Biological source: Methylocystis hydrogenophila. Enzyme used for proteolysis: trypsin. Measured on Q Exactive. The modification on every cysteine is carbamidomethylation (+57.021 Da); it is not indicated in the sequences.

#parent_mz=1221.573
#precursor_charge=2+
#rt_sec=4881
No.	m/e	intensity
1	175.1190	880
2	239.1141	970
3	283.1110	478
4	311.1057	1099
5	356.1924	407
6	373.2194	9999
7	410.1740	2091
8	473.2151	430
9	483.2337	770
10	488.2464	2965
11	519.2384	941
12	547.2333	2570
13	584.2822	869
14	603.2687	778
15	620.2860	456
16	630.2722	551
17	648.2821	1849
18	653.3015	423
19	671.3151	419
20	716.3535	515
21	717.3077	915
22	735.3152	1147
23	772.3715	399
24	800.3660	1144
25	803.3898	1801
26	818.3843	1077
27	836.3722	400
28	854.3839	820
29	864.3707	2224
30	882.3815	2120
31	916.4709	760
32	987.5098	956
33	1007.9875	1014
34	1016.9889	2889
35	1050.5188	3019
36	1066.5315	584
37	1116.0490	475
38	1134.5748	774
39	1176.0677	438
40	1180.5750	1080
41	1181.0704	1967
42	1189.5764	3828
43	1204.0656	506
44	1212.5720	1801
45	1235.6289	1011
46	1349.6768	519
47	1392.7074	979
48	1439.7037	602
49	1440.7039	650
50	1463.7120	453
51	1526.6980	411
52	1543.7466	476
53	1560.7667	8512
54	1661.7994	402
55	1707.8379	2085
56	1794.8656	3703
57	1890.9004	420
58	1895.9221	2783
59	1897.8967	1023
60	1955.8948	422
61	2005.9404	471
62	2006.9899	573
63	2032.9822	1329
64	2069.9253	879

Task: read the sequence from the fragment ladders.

Precursor neutral mass is 2441.131 Da (m/z 1221.573, charge state 2+).

y series, read from the C-terminus, starting from water plus a proton (19.018):
y1 175.1190: +156.1012 = R
y3 373.2194: +198.1004 = a gap that fits P + T (order open)
y4 488.2464: +115.0270 = D
y ion 803.3898: +315.1434 = an open gap
y ion 916.4709: +113.0811 = L/I
y ion 987.5098: +71.0389 = A
y ion 1134.5748: +147.0650 = F
y ion 1235.6289: +101.0541 = T
y ion 1349.6768: +114.0479 = N
y ion 1463.7120: +114.0352 = N
y ion 1560.7667: +97.0547 = P
y ion 1707.8379: +147.0712 = F
y ion 1794.8656: +87.0277 = S
y ion 1895.9221: +101.0565 = T
y ion 2032.9822: +137.0601 = H
Whole peptide (MH+) minus the last y ion: 409.16 = an open gap

b fragments, read from the N-terminus, starting with one proton (1.007):
b2 311.1057: +310.0984 = a gap that fits M(+15.99) + Y (order open)
b3 410.1740: +99.0683 = V
b4 547.2333: +137.0593 = H
b5 648.2821: +101.0488 = T
b6 735.3152: +87.0331 = S
b7 882.3815: +147.0663 = F
b ion 2069.9253: +1187.5438 = an open gap
From the end of the b ladder to the whole peptide (MH+, less water): 354.20 = an open gap

What the steps support is {310.0984}VHTSFPNNTFAL{315.1434}D{198.1004}R; they leave the rest open. Each L may be isoleucine.

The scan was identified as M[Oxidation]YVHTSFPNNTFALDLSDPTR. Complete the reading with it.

The gap of 310.0984 is M[Oxidation]Y, calculated 310.099.
The gap of 315.1434 is DLS, calculated 315.143.
The gap of 198.1004 is PT, calculated 198.100.
Its calculated mass is 2441.132 Da, and the precursor gives 2441.131.

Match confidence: 99%
Assignments:
- 175.1190: y1 +R
- 373.2194: y3 +PT
- 488.2464: y4 +D
- 803.3898: y7 +DLS
- 916.4709: y8 +L
- 987.5098: y9 +A
- 1134.5748: y10 +F
- 1235.6289: y11 +T
- 1349.6768: y12 +N
- 1463.7120: y13 +N
- 1560.7667: y14 +P
- 1707.8379: y15 +F
- 1794.8656: y16 +S
- 1895.9221: y17 +T
- 2032.9822: y18 +H
- 1016.9889: y18++
- 1066.5315: y19++ +V
- 311.1057: b2 +M[Oxidation]Y
- 410.1740: b3 +V
- 547.2333: b4 +H
- 648.2821: b5 +T
- 735.3152: b6 +S
- 882.3815: b7 +F
- 2069.9253: b18
- 356.1924: y3-NH3
- 1543.7466: y14-NH3
- 772.3715: y14-NH3++
- 1007.9875: y18-H2O++
- 483.2337: b4-CH4SO
- 584.2822: b5-CH4SO
- 630.2722: b5-H2O
- 671.3151: b6-CH4SO
- 717.3077: b6-H2O
- 818.3843: b7-CH4SO
- 864.3707: b7-H2O
- 1890.9004: b17-CH4SO
- 2005.9404: b18-CH4SO
- 283.1110: a2
- 519.2384: a4
- 620.2860: a5
- 854.3839: a7
- 1189.5764: prec-CH4SO++
- 1212.5720: prec-H2O++
- 239.1141: int(HT)
- 473.2151: int(HTSF)